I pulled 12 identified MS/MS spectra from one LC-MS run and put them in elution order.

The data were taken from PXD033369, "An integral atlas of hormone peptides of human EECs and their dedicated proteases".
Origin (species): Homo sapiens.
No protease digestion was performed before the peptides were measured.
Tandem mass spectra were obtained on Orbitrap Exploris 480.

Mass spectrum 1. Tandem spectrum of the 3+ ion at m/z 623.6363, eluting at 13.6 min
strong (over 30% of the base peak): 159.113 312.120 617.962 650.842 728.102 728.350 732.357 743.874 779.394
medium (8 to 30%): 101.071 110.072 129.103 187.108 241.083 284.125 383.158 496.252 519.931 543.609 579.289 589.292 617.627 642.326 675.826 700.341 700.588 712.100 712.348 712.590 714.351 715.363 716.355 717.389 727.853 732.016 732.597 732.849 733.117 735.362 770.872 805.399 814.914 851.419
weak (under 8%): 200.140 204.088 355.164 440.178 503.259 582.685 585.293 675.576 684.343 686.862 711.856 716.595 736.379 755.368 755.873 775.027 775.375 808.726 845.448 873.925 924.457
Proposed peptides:
* [Gln->pyro-Glu]-QEAAGEGRNQQKLRGED	99%
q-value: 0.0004
Residues the ladder does not order: Q1-E2, G7-Q10, L13-D17
Fragment ions: 101.071 Q immonium; 241.083 b2; 284.125 a3; 312.120 b3; 355.164 a4; 383.158 b4; 440.178 b5; 519.931 y14+++; 543.609 y15+++; 589.292 y5; 617.627 p-H2O+++; 617.962 p-NH3+++; 642.326 y11-NH3++; 650.842 y11++; 715.363 y12++; 717.389 y6; 735.362 y13-NH3++; 743.874 y13++; 779.394 y14++; 814.914 y15++; 845.448 y7

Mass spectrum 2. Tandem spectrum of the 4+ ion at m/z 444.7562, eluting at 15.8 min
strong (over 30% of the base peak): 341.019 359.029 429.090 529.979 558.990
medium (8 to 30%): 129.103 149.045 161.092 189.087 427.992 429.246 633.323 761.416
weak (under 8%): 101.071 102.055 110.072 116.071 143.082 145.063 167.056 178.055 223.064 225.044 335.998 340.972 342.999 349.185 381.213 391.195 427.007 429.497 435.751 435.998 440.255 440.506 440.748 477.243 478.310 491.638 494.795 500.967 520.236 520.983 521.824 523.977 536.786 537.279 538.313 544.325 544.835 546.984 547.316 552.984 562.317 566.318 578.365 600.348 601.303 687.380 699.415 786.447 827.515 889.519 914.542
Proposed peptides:
* TSSSRAVVVKKIETRD	99%
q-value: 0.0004
Residues the ladder does not order: S4-V7, T14-D16
Fragment ions: 102.055 E immonium; 161.092 a2; 189.087 b2; 381.213 y6++; 391.195 y3; 440.255 p-H2O++++; 440.506 p-H2O++++ isotope; 494.795 y8++; 500.967 y13+++; 520.236 y4; 529.979 y14+++; 544.325 y9++; 558.990 y15+++; 633.323 y5; 761.416 y6; 889.519 y7

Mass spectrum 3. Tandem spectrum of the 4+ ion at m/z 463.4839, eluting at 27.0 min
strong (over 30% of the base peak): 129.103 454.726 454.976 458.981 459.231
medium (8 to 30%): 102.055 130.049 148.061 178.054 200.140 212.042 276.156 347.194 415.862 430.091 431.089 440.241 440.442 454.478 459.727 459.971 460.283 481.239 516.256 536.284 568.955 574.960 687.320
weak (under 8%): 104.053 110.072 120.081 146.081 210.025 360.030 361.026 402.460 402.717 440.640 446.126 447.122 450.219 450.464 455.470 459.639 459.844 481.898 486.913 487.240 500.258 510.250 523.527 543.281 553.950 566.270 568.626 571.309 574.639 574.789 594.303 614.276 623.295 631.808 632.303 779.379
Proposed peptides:
* EDSKRWSKMDQLAKE	99%
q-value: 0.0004
Residues the ladder does not order: S3-M9
Fragment ions: 102.055 a1; 104.053 M immonium; 130.049 y1-H2O; 148.061 y1; 200.140 internal-AK; 276.156 y2; 347.194 y3; 458.981 p-H2O++++; 459.231 p-NH3++++; 460.283 y4; 500.258 b8-H2O++; 516.256 y9-H2O++; 536.284 y13+++; 566.270 b9-NH3++; 568.626 b14+++; 571.309 y5-NH3; 574.639 y14+++; 574.789 b9++; 623.295 b10-H2O++; 632.303 b10++; 687.320 b11-H2O++; 779.379 b13-H2O++

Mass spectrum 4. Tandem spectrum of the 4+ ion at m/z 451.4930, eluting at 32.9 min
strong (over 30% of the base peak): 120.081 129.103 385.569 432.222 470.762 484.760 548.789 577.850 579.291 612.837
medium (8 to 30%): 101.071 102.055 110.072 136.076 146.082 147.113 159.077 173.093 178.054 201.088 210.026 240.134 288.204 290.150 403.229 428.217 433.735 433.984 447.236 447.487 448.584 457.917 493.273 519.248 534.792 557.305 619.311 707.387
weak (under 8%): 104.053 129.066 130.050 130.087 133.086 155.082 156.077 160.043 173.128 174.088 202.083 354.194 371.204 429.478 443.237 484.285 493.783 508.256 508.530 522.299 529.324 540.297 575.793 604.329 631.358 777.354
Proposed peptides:
* [Gln->pyro-Glu]-QRLRC[Carbamidomethyl]ASIQKFGERA	90%
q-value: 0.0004
Residues the ladder does not order: Q1-S7, G12-A15
Fragment ions: 101.071 Q immonium; 102.055 E immonium; 120.081 F immonium; 290.150 y5++; 354.194 y6++; 428.217 b7++; 432.222 y4; 447.236 p-NH3++++; 447.487 p-NH3++++ isotope; 457.917 b11+++; 484.760 b8++; 548.789 b9++; 579.291 y5; 604.329 b10-NH3++; 612.837 b10++; 707.387 y6

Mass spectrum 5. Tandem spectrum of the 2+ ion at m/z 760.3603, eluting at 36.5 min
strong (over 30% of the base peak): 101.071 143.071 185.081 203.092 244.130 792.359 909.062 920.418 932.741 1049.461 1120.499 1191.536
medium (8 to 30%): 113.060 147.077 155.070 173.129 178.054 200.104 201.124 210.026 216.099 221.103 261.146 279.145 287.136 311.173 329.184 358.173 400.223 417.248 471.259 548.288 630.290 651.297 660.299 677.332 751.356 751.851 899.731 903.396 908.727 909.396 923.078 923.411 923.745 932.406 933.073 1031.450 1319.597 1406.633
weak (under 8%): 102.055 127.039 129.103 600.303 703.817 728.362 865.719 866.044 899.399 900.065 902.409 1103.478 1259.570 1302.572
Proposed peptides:
* LSQAAEQDEMRLE	99%
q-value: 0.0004
Residues the ladder does not order: L12-E13
Fragment ions: 101.071 Q immonium; 102.055 E immonium; 173.129 a2; 200.104 internal-QA; 201.124 b2; 216.099 internal-SQ; 261.146 y2; 287.136 internal-SQA; 311.173 b3-H2O; 329.184 b3; 358.173 internal-SQAA; 400.223 b4; 417.248 y3; 471.259 b5; 548.288 y4; 600.303 b6; 630.290 b11++; 651.297 y11-H2O++; 660.299 y11++; 677.332 y5; 703.817 y12++; 728.362 b7; 751.356 p-H2O++; 751.851 p-NH3++; 792.359 y6; 902.409 y7-H2O; 903.396 y7-NH3; 920.418 y7; 1031.450 y8-H2O; 1049.461 y8; 1103.478 b10; 1120.499 y9; 1191.536 y10; 1259.570 b11; 1302.572 y11-NH3; 1319.597 y11; 1406.633 y12

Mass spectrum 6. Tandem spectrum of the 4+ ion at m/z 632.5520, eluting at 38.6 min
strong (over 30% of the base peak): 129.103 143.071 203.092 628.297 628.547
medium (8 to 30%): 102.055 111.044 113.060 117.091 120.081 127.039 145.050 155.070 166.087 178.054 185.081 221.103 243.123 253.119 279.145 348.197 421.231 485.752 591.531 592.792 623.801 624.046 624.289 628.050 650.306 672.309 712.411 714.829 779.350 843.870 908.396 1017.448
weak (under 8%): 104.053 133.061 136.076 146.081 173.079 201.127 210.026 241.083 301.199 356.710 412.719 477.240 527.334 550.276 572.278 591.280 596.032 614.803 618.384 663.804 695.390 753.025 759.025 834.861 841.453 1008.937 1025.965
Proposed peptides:
* KRLEGQEEEEDNRDSSMKLSF	99%
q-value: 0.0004
Residues the ladder does not order: K1-E4, G5-Q6, N12-M17, K18-L19
Fragment ions: 102.055 E immonium; 104.053 M immonium; 120.081 F immonium; 166.087 y1; 253.119 y2; 348.197 y3-H2O; 356.710 b6++; 412.719 b7-NH3++; 421.231 b7++; 477.240 b8-NH3++; 485.752 b8++; 527.334 b4; 550.276 b9++; 592.792 y10++; 628.050 p-H2O++++; 628.297 p-NH3++++; 628.547 p-NH3++++ isotope; 650.306 y11++; 672.309 b11++; 695.390 b6-NH3; 712.411 b6; 714.829 y12++; 759.025 b19+++; 779.350 y13++; 834.861 y14-H2O++; 841.453 b7; 843.870 y14++; 1008.937 b17-NH3++; 1017.448 b17++

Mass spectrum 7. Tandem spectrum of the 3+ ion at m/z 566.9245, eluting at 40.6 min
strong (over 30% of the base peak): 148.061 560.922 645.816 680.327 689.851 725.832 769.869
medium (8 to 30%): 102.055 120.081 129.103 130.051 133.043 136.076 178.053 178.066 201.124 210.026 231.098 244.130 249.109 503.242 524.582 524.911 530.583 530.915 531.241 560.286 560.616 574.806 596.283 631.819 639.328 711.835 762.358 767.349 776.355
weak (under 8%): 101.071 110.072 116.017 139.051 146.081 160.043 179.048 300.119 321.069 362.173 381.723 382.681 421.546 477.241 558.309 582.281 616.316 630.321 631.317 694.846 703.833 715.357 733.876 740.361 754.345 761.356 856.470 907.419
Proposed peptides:
* TC[Carbamidomethyl]RC[Carbamidomethyl]TLGRWVC[Carbamidomethyl]TE	99%
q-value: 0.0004
Residues the ladder does not order: T1-L6, G7-R8
Fragment ions: 102.055 E immonium; 130.051 y1-H2O; 133.043 C(cam) immonium; 148.061 y1; 231.098 y2-H2O; 249.109 y2; 503.242 b8++; 560.922 p-H2O+++; 596.283 b9++; 645.816 b10++; 725.832 b11++; 767.349 b12-H2O++; 776.355 b12++; 907.419 y7

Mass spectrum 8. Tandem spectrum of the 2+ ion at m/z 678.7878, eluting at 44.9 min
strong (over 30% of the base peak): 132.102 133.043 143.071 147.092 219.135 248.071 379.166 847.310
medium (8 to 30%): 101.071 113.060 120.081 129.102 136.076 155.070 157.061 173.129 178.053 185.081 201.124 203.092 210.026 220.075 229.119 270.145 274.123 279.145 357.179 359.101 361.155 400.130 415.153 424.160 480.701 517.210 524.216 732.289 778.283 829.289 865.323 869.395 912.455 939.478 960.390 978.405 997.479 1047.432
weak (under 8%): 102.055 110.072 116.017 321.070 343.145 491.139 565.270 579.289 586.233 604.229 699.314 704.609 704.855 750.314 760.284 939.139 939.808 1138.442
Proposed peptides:
* VEQC[Carbamidomethyl]C[Carbamidomethyl]TSIC[Carbamidomethyl]SL	99%
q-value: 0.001
Residues the ladder does not order: V1-E2, C5-T6
Fragment ions: 101.071 Q immonium; 102.055 E immonium; 132.102 y1; 133.043 C(cam) immonium; 201.124 a2; 219.135 y2; 229.119 b2; 357.179 b3; 361.155 y3-H2O; 379.166 y3; 517.210 b4; 579.289 y5; 760.284 b6-H2O; 778.283 b6; 847.310 b7-H2O; 865.323 b7; 960.390 b8-H2O; 978.405 b8; 1138.442 b9

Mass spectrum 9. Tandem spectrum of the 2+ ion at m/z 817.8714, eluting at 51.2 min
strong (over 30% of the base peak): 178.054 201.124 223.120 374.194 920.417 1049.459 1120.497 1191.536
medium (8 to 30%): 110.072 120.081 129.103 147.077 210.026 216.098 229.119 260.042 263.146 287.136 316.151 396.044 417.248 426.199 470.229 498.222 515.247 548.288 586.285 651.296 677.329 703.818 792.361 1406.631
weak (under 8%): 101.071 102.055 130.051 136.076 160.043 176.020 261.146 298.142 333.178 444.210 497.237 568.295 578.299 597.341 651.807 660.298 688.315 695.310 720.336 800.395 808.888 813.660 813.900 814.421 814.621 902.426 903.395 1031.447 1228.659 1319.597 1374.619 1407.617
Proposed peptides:
* DLSQAAEQDEMRLE	99%
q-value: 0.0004
Residues the ladder does not order: D1-L2, L13-E14
Fragment ions: 101.071 Q immonium; 102.055 E immonium; 130.051 y1-H2O; 201.124 a2; 216.098 internal-SQ; 229.119 b2; 261.146 y2; 287.136 internal-SQA; 298.142 b3-H2O; 316.151 b3; 417.248 y3; 426.199 b4-H2O; 444.210 b4; 497.237 b5-H2O; 498.222 b5-NH3; 515.247 b5; 548.288 y4; 586.285 b6; 651.296 y11-H2O++; 660.298 y11++; 677.329 y5; 695.310 y12-NH3++; 703.818 y12++; 792.361 y6; 903.395 y7-NH3; 920.417 y7; 1031.447 y8-H2O; 1049.459 y8; 1120.497 y9; 1191.536 y10; 1319.597 y11; 1406.631 y12

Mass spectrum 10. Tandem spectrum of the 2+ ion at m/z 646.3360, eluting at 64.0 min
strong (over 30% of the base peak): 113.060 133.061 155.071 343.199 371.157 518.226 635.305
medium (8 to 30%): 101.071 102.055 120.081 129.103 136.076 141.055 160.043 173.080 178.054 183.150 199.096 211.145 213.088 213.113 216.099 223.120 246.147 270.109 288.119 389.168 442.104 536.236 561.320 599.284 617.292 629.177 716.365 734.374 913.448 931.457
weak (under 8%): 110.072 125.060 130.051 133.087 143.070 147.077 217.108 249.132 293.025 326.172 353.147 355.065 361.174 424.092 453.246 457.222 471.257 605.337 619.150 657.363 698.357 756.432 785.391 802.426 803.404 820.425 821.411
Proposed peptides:
* [Acetyl]-STGTFVVSQPLN	99%
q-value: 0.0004
Residues the ladder does not order: T2-G3
Fragment ions: 101.071 Q immonium; 102.055 a1; 120.081 F immonium; 130.051 b1; 133.061 y1; 183.150 internal-PL-CO; 211.145 internal-PL; 213.088 b2-H2O; 216.099 internal-SQ; 246.147 y2; 270.109 b3-H2O; 288.119 b3; 326.172 y3-NH3; 343.199 y3; 361.174 a4; 371.157 b4-H2O; 389.168 b4; 453.246 y4-H2O; 471.257 y4; 518.226 b5-H2O; 536.236 b5; 617.292 b6-H2O; 635.305 b6; 657.363 y6; 716.365 b7-H2O; 734.374 b7; 756.432 y7; 803.404 b8-H2O; 821.411 b8; 931.457 b9-H2O

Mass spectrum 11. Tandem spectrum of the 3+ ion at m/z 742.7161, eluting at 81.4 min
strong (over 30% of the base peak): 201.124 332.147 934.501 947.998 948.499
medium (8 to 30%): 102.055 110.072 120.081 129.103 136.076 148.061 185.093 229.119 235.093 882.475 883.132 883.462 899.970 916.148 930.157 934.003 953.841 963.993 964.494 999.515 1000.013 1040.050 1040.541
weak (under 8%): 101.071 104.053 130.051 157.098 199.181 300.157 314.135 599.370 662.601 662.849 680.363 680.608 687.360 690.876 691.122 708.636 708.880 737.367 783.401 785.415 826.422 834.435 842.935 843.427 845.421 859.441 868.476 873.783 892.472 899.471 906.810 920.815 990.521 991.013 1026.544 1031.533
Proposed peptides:
* DLAELDQLLRQRPSGAMPSE	90%
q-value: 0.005
Residues the ladder does not order: D1-L2, Q7-A16
Fragment ions: 101.071 Q immonium; 102.055 E immonium; 104.053 M immonium; 130.051 y1-H2O; 148.061 y1; 201.124 a2; 229.119 b2; 235.093 y2; 300.157 b3; 314.135 y3-H2O; 332.147 y3; 785.415 y14++; 842.935 y15++; 882.475 b16++; 899.471 y16++; 899.970 y16++ isotope; 947.998 b17++; 948.499 b17++ isotope; 963.993 y17++; 964.494 y17++ isotope; 999.515 y18++; 1000.013 y18++ isotope; 1031.533 b19-NH3++; 1040.050 b19++

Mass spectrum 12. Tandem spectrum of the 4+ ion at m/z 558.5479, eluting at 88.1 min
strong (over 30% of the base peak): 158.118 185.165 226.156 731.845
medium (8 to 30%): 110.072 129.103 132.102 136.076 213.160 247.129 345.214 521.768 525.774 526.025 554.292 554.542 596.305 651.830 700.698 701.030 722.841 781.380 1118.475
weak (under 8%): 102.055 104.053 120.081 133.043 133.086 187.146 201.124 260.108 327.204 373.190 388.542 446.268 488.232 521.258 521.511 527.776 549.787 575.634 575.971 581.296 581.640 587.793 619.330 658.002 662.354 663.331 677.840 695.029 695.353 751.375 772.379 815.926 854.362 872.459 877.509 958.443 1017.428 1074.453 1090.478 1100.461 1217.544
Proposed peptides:
* KGPQVRDWSHYFKIIEDL	90%
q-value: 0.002
Residues the ladder does not order: K1-S9, K13-I14
Fragment ions: 102.055 E immonium; 110.072 H immonium; 120.081 F immonium; 132.102 y1; 133.086 b3-H2O++; 136.076 Y immonium; 247.129 y2; 527.776 b9++; 554.292 p-NH3++++; 554.542 p-NH3++++ isotope; 581.640 b14+++; 587.793 b10-NH3++; 596.305 b10++; 619.330 b15+++; 662.354 b16+++; 677.840 b11++; 700.698 b17+++; 701.030 b17+++ isotope; 751.375 b12++; 877.509 y7